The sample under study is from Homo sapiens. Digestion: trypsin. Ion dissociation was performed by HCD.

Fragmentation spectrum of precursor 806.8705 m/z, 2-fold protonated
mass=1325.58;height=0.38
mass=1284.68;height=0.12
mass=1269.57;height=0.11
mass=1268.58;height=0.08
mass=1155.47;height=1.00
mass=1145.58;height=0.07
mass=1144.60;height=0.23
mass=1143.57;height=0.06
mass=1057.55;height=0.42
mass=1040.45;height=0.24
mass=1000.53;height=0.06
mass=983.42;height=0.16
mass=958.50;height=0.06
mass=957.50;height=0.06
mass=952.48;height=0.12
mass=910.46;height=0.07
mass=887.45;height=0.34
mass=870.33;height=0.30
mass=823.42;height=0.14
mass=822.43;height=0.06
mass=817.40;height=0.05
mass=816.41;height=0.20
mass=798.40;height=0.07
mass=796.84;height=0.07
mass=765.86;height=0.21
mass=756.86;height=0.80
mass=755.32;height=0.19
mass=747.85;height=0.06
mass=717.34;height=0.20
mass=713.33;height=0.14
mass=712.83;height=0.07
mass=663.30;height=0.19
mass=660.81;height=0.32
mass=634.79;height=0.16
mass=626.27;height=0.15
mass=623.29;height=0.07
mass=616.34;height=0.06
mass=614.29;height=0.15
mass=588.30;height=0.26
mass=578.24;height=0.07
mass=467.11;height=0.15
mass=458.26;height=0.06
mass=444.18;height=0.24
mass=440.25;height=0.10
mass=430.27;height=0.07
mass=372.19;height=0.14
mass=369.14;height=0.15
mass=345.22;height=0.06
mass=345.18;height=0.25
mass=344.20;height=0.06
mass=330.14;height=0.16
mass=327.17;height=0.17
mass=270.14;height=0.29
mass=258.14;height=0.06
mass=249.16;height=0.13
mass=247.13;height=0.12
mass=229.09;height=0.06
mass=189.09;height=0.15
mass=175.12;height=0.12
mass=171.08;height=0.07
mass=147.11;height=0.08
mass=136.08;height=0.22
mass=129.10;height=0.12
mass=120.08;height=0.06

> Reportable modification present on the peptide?
Yes, report deamidation on N6 and carbamidomethylation on C13.

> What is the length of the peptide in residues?
15 residues in total.

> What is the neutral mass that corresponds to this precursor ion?
1611.726 Da; that is (m/z − 1.00728) times 2.

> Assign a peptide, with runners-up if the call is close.
STVGLN(deam)GLDESFC(cam)GR
Confidence: very strong

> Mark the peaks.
{"y10": 1155.47, "y12": 1325.58, "y7": 870.33, "b3-H2O": 270.14, "b4": 345.18, "y9": 1040.45, "y12²⁺": 663.30, "y6": 755.32, "b4-H2O": 327.17, "y8": 983.42, "y11²⁺": 634.79, "y5": 626.27, "b2": 189.09, "y1": 175.12, "b5-H2O": 440.25, "a5": 430.27, "y13²⁺": 712.83, "b2-H2O": 171.08, "y10²⁺": 578.24, "Imm-F": 120.08, "b5": 458.26, "internal TVG": 258.14}

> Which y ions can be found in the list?
y1, y5, y6, y7, y8, y9, y10, y11, y12 and y13.

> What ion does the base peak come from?
The identity of the m/z 1155.47 peak is y10: the last 10 residues (NGLDESFCGR), charge 1+.

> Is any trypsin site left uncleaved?
No site was missed.

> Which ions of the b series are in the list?
b2, b4 and b5.